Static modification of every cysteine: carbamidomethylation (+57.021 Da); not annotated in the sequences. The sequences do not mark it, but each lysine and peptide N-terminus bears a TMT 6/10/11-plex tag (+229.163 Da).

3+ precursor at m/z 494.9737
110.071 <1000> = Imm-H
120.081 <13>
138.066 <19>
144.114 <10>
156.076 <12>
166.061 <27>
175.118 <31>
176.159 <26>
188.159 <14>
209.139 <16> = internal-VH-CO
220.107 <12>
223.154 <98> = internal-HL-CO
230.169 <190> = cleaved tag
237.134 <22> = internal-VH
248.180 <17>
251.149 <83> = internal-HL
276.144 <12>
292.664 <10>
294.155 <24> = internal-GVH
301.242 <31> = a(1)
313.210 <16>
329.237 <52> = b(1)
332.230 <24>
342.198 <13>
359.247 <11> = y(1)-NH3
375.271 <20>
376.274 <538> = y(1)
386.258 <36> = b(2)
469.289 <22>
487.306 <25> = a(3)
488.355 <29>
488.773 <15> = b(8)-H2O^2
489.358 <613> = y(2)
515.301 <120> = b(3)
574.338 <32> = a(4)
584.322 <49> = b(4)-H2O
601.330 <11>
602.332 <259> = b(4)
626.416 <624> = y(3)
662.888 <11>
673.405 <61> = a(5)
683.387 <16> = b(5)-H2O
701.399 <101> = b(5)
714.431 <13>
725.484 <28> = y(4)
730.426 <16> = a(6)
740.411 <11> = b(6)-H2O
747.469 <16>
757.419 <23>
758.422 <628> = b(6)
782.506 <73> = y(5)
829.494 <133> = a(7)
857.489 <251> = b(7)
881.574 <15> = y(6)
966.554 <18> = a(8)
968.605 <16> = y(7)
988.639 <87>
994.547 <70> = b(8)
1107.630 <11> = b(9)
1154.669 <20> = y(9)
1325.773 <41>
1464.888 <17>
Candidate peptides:
1) VGESVGVHLK - high, 99%
Calculated mass: 1481.8972 Da | Precursor mass error: +1.4 ppm | Share of listed intensity explained: 91% | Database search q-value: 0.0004 | Protein's organism: Nematostella vectensis | Observed mass: 1481.899 Da | Residues the ladder does not order: none

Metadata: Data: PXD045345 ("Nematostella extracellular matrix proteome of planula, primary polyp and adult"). The sample was obtained from Nematostella vectensis. Proteins were cut into peptides with trypsin. The instrument was Q Exactive.